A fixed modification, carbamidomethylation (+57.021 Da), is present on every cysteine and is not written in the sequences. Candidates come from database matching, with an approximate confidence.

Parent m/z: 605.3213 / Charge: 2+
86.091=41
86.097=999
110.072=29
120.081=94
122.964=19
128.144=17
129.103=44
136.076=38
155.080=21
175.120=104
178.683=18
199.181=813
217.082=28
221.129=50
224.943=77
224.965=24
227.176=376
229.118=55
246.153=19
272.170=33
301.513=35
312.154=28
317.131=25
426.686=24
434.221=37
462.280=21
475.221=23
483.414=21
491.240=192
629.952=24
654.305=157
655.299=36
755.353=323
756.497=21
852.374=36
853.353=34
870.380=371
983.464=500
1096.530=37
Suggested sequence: IIIDTYGGMAR 0.99
Formula: C53H88N14O16S
Monoisotopic mass: 1208.6223 Da
Precursor mass error: +4.7 ppm
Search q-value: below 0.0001
Residues whose order the peaks leave open: G8-M9
Ion assignments:
ion	m/z
immonium L/I	86.097
immonium Y	136.076
y1	175.120
a2	199.181
internal-DT	217.082
b2	227.176
internal-ID	229.118
y2	246.153
internal-GGMA	317.131
y8-H2O++	426.686
y4	434.221
y5	491.240
y6	654.305
y7	755.353
y8-H2O	852.374
y8-NH3	853.353
y8	870.380
y9	983.464

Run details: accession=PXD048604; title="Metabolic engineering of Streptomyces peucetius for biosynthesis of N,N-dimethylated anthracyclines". Derived from Streptomyces peucetius subsp. caesius. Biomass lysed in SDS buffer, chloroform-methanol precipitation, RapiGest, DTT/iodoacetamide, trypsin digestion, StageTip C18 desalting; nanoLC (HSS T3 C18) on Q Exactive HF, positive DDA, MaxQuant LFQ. Cleavage enzyme: trypsin. Which instrument and fragmentation? Q Exactive HF and HCD.